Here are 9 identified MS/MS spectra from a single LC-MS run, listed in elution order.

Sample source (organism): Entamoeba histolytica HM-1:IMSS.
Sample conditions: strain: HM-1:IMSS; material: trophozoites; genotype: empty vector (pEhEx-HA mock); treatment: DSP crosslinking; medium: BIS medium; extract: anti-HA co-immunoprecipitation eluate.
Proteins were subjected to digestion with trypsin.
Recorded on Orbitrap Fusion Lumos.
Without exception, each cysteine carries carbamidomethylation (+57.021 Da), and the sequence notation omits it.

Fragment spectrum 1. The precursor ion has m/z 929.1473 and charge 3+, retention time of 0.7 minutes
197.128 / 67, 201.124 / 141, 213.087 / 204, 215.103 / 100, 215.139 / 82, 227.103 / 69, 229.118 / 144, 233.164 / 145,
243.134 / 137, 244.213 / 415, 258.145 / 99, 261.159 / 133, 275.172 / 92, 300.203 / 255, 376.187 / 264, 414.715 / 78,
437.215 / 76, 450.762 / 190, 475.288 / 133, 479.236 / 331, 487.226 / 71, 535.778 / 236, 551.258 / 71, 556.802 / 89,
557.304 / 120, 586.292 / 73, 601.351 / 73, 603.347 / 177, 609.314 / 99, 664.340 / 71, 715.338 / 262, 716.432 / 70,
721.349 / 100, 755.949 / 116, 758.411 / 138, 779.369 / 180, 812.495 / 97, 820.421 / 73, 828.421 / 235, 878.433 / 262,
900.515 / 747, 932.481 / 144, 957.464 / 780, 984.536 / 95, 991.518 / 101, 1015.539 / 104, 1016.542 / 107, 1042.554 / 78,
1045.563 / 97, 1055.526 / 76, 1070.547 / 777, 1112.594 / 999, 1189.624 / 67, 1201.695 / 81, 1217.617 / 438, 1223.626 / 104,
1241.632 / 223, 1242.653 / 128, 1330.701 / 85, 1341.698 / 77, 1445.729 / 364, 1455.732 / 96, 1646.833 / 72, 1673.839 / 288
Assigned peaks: 201.124 [internal SI], 213.087 [internal PD], 215.103 [internal DV], 215.139 [internal EI-CO], 227.103 [internal EP], 229.118 [internal EV], 233.164 [internal IF-CO], 243.134 [internal EI], 258.145 [y2-NH3+], 261.159 [internal IF], 275.172 [y2+], 376.187 [internal FID], 414.715 [b7++], 450.762 [y8++], 475.288 [y4+], 479.236 [b8++], 487.226 [b4+], 535.778 [b9++], 556.802 [y10++], 557.304 [y10++ M+1], 586.292 [b5+], 603.347 [y5+], 609.314 [b10++], 715.338 [b6+], 716.432 [y6+], 828.421 [b7+], 900.515 [y8+], 957.464 [b8+], 1015.539 [y9+], 1016.542 [y9+ M+1], 1042.554 [a9+], 1070.547 [b9+], 1112.594 [y10+], 1189.624 [a10+], 1217.617 [b10+], 1223.626 [y11-H2O+], 1241.632 [y11+], 1330.701 [b11+], 1445.729 [b12+], 1455.732 [y13+], 1673.839 [b14+]
Leading candidate: RSNEVEIEIFIDVEPDPSIQTVQK
Posterior probability: 99%
Other contenders: n/a
Chemical formula: C122H197N31O43

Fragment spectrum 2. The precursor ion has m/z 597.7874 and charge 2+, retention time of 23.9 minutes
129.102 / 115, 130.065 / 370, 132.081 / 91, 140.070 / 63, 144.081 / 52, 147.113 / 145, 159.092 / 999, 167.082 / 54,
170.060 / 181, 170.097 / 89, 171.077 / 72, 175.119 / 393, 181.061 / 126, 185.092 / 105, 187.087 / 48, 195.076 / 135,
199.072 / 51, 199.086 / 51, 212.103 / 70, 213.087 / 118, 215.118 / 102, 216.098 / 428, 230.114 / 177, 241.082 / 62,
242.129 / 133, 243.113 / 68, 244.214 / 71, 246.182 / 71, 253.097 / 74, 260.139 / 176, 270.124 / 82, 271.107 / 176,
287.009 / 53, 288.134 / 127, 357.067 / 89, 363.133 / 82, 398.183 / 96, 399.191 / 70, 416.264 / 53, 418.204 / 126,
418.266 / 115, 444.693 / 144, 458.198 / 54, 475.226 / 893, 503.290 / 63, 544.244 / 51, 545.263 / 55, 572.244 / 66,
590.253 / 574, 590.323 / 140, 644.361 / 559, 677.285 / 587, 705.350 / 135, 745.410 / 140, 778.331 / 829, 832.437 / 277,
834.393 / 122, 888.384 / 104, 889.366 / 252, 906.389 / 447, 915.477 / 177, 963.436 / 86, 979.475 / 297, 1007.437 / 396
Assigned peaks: 129.102 [y1-H2O+], 147.113 [y1+], 199.072 [b2-NH3+], 216.098 [b2+], 246.182 [y2+], 363.133 [b3+], 418.266 [y4+], 545.263 [y10-H2O++], 644.361 [y6+], 745.410 [y7+], 832.437 [y8+], 915.477 [y9-CH4SO+], 979.475 [y9+]
Leading candidate: SQM[+15.9949]STPETAVK
Posterior probability: 99%
Other contenders: n/a
Chemical formula: C48H83N13O20S
Organism: Entamoeba histolytica

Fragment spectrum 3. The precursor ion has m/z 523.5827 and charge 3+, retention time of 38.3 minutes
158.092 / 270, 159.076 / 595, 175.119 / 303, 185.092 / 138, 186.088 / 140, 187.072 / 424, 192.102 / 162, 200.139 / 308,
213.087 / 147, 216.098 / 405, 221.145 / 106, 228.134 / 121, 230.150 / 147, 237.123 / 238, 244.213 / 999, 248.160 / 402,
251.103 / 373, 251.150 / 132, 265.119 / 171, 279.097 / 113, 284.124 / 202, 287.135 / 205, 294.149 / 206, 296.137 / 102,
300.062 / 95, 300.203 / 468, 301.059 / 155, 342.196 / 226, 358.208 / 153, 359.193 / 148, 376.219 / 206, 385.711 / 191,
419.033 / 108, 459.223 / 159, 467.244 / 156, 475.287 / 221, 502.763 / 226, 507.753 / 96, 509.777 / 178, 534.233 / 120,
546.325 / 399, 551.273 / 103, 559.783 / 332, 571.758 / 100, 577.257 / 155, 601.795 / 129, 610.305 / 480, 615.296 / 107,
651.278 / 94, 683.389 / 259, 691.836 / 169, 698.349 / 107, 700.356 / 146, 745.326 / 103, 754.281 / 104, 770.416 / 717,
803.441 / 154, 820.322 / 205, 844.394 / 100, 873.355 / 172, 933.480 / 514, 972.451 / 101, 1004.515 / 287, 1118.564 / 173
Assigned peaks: 158.092 [internal NA-CO], 159.076 [a2+], 186.088 [internal NA], 187.072 [b2+], 200.139 [internal VQ-CO], 216.098 [internal TN], 228.134 [internal VQ], 230.150 [y2-H2O+], 237.123 [internal YT-CO], 248.160 [y2+], 251.103 [internal YS], 265.119 [internal YT], 279.097 [internal DY], 287.135 [internal TNA], 296.137 [internal SHA], 342.196 [y6++], 358.208 [y3-H2O+], 359.193 [y3-NH3+], 376.219 [y3+], 385.711 [y7++], 467.244 [y8++], 475.287 [y4+], 502.763 [y9++], 546.325 [y5+], 551.273 [y10-NH3++], 559.783 [y10++], 601.795 [y11-NH3++], 610.305 [y11++], 683.389 [y6+], 691.836 [y12++], 770.416 [y7+], 933.480 [y8+], 1004.515 [y9+], 1118.564 [y10+]
Leading candidate: ADYTNAYSHAVQTK
Posterior probability: 99%
Other contenders: n/a
Chemical formula: C68H101N19O24
Organism: Entamoeba histolytica

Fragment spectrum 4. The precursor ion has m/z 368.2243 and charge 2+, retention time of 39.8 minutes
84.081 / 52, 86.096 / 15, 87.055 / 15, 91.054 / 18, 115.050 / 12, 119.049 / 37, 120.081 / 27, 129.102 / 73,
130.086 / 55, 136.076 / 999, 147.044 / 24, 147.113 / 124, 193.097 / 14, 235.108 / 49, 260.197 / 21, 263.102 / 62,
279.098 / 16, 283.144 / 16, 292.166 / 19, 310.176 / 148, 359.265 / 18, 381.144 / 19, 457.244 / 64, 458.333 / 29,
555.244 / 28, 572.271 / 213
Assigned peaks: 84.081 [imm. K-NH3], 86.096 [imm. L/I], 87.055 [a2+], 115.050 [b2+], 129.102 [y1-H2O+], 130.086 [y1-NH3+], 136.076 [imm. Y], 147.113 [y1+], 260.197 [y2+], 359.265 [y3+], 458.333 [y4+]
Leading candidate: GGYVVIK
Posterior probability: 99%
Other contenders: n/a
Chemical formula: C35H58N8O9

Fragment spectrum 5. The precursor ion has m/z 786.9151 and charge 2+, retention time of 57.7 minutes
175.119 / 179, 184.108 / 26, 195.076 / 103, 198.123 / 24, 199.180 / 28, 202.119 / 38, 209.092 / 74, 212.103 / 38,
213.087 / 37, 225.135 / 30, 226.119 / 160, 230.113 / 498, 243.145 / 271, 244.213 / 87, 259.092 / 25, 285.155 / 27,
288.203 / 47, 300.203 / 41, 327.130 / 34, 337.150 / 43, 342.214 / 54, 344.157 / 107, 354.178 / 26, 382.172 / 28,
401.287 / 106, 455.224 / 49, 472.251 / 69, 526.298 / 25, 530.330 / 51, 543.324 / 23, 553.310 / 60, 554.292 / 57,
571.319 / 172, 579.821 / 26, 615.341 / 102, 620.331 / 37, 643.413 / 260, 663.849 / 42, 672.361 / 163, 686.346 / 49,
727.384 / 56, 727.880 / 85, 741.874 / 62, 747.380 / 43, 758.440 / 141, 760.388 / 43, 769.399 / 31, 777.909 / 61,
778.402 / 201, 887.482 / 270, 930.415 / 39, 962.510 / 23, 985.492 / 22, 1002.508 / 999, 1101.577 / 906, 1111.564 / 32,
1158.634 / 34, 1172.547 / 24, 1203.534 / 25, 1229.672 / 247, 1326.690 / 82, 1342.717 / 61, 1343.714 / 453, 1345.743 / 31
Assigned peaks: 175.119 [y1+], 202.119 [a2+], 212.103 [b2-H2O+], 213.087 [b2-NH3+], 230.113 [b2+], 243.145 [internal NK], 288.203 [y2+], 327.130 [b3-NH3+], 342.214 [internal NKV], 344.157 [b3+], 401.287 [y3+], 455.224 [b4-NH3+], 472.251 [b4+], 530.330 [y4+], 543.324 [a5+], 553.310 [b5-H2O+], 554.292 [b5-NH3+], 571.319 [b5+], 615.341 [y10++], 643.413 [y5+], 663.849 [y11-NH3++], 672.361 [y11++], 686.346 [b6+], 727.384 [y12-H2O++], 727.880 [y12-NH3++], 758.440 [y6+], 777.909 [precursor-H2O++], 778.402 [precursor-NH3++], 887.482 [y7+], 930.415 [b8+], 985.492 [y8-NH3+], 1002.508 [y8+], 1101.577 [y9+], 1172.547 [b10+], 1229.672 [y10+], 1326.690 [y11-NH3+], 1343.714 [y11+]
Leading candidate: TQNKVDEDLELLR
Posterior probability: 99%
Other contenders: n/a
Chemical formula: C66H113N19O25
Organism: Entamoeba histolytica

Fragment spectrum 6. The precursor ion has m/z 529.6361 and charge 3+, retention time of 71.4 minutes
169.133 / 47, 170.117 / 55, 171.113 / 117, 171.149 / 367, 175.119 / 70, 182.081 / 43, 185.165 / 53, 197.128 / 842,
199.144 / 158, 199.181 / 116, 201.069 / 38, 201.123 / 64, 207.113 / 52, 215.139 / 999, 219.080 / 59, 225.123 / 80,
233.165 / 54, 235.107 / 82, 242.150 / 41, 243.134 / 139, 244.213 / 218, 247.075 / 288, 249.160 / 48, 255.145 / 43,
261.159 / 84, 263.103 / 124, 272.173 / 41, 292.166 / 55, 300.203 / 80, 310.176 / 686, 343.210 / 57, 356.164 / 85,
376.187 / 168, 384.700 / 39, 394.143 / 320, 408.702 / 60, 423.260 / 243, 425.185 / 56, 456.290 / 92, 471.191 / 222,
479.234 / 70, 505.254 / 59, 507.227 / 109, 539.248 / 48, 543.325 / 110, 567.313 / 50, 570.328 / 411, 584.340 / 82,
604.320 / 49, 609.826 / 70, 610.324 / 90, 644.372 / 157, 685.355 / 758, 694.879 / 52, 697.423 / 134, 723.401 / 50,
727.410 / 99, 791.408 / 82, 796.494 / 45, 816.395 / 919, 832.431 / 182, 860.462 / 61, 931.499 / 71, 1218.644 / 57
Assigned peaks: 171.149 [a2+], 199.144 [b2+], 261.159 [y2+], 609.826 [y11++], 610.324 [y5+], 694.879 [y13++], 723.401 [y6+], 860.462 [y7+], 931.499 [y8+], 1218.644 [y11+]
Leading candidate: VVAVSSLAHLFTTNK
Posterior probability: 90%
Other contenders: n/a
Chemical formula: C72H119N19O21
Organism: Entamoeba histolytica
Likely also present: KDVLQLVM[+15.9949]TSLAPR/3 at m/z 529.64, with 175.119 [y1+], 272.173 [y2+], 343.210 [y3+], 456.290 [y4+], 543.325 [y5+], 584.340 [b5+], 644.372 [y6+], 697.423 [b6+], 791.408 [y7+], 796.494 [b7+]

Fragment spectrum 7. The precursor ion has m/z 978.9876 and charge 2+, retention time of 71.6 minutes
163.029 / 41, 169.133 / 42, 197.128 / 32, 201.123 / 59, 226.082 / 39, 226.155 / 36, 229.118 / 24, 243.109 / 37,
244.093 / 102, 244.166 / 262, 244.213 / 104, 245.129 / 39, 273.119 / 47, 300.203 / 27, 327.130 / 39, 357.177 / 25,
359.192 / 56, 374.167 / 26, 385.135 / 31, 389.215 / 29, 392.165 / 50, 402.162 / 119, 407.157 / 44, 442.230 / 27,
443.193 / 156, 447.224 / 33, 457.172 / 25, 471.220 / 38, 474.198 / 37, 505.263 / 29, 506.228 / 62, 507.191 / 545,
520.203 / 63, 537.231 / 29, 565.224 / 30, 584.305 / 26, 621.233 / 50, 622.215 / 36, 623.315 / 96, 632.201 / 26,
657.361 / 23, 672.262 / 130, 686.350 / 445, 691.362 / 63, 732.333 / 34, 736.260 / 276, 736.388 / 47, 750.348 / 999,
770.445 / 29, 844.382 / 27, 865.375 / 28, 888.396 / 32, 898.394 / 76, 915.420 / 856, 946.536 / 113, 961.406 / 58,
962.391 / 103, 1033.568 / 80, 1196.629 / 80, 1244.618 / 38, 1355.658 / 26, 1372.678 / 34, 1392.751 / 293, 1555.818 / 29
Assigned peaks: 273.119 [b3+], 374.167 [a4+], 385.135 [b4-NH3+], 389.215 [y3+], 402.162 [b4+], 537.231 [a5+], 565.224 [b5+], 623.315 [y5+], 946.536 [y8+], 1033.568 [y9+], 1196.629 [y10+], 1392.751 [y12+], 1555.818 [y13+]
Leading candidate: SANEYPVYSPIISFNQK
Posterior probability: 99%
Other contenders: n/a
Chemical formula: C90H133N21O28
Organism: Entamoeba histolytica

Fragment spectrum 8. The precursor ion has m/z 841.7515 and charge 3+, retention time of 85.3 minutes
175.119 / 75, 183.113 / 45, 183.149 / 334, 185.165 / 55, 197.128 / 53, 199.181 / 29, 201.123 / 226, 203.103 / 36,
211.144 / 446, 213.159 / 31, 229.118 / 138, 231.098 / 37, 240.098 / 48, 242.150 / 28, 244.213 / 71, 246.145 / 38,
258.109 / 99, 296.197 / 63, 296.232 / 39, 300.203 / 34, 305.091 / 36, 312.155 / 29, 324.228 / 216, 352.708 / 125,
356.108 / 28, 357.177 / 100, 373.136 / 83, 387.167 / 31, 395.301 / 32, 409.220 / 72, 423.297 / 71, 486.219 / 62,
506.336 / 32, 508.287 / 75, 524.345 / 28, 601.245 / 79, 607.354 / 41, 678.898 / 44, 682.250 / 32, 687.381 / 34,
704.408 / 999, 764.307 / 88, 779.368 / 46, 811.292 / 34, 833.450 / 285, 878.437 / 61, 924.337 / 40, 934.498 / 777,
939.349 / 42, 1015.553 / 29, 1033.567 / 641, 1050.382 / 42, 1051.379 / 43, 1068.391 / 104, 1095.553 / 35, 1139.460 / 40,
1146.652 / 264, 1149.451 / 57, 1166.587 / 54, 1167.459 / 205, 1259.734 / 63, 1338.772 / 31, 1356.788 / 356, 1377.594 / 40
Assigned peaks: 175.119 [y1+], 183.149 [internal PL-CO], 185.165 [internal IV-CO], 197.128 [internal VP], 201.123 [a2+], 203.103 [internal TE-CO], 211.144 [internal PL], 213.159 [internal IV], 229.118 [b2+], 231.098 [internal TE], 240.098 [internal QE-H2O], 242.150 [internal LQ], 258.109 [internal QE], 296.197 [internal PVV], 305.091 [internal CSG], 324.228 [internal PLI], 352.708 [y6++], 357.177 [b3+], 373.136 [internal QED], 409.220 [y3+], 423.297 [internal VPLI], 486.219 [b4+], 508.287 [y4+], 524.345 [internal PLIVT], 601.245 [b5+], 607.354 [y5+], 678.898 [y12++], 687.381 [y6-NH3+], 704.408 [y6+], 764.307 [b6+], 833.450 [y7+], 924.337 [b7+], 934.498 [y8+], 1015.553 [y9-H2O+], 1033.567 [y9+], 1050.382 [b9-H2O+], 1051.379 [b9-H2O+ M+1], 1068.391 [b9+], 1139.460 [a10+], 1146.652 [y10+], 1149.451 [b10-H2O+], 1167.459 [b10+], 1259.734 [y11+], 1338.772 [y12-H2O+], 1356.788 [y12+], 1377.594 [b12+]
Leading candidate: DLQEDYCSGVPLIVTEPVVSFR
Posterior probability: 99%
Other contenders: n/a
Chemical formula: C112H175N27O37S

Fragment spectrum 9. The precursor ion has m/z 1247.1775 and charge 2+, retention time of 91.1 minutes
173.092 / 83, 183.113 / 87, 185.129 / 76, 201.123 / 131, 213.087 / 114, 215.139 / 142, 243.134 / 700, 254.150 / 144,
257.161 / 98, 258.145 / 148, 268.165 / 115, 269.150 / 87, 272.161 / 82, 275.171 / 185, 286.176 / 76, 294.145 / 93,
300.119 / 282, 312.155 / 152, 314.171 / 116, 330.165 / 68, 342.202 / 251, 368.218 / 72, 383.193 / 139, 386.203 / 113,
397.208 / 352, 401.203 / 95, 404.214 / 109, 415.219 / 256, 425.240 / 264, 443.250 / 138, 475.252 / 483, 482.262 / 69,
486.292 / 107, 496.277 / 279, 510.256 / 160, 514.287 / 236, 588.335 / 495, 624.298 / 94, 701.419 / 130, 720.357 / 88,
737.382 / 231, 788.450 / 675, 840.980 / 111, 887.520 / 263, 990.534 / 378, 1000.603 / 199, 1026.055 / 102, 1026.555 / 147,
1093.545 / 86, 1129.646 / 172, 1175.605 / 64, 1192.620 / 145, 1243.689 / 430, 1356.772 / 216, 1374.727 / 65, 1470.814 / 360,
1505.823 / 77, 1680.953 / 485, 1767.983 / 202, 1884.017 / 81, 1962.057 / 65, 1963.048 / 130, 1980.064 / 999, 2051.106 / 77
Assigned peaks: 173.092 [internal TA], 183.113 [internal VT-H2O], 185.129 [internal IA], 201.123 [internal VT], 213.087 [internal PD], 215.139 [a2+], 243.134 [b2+], 254.150 [internal VTA-H2O], 257.161 [y2-H2O+], 258.145 [y2-NH3+], 272.161 [internal VTA], 275.171 [y2+], 300.119 [internal PDS], 312.155 [internal EVT-H2O], 314.171 [internal IAE], 330.165 [internal EVT], 342.202 [b3+], 386.203 [y3-H2O+], 401.203 [internal EVTA], 404.214 [y3+], 425.240 [b4-H2O+], 443.250 [b4+], 475.252 [y4+], 486.292 [a5+], 496.277 [b5-H2O+], 510.256 [internal PDSPI], 514.287 [b5+], 588.335 [y5+], 624.298 [internal PDSPIN], 701.419 [y6+], 788.450 [y7+], 840.980 [y15++], 887.520 [y8+], 990.534 [y18++], 1000.603 [y9+], 1026.055 [y19++], 1026.555 [y19++ M+1], 1129.646 [y10+], 1243.689 [y11+], 1356.772 [y12+], 1470.814 [y13+], 1680.953 [y15+], 1767.983 [y16+], 1962.057 [y18-H2O+], 1963.048 [y18-NH3+], 1980.064 [y18+], 2051.106 [y19+]
Leading candidate: LEVTAPDSPINLNELVSIIAEQK
Posterior probability: 99%
Other contenders: n/a
Chemical formula: C110H185N27O38
Organism: Entamoeba histolytica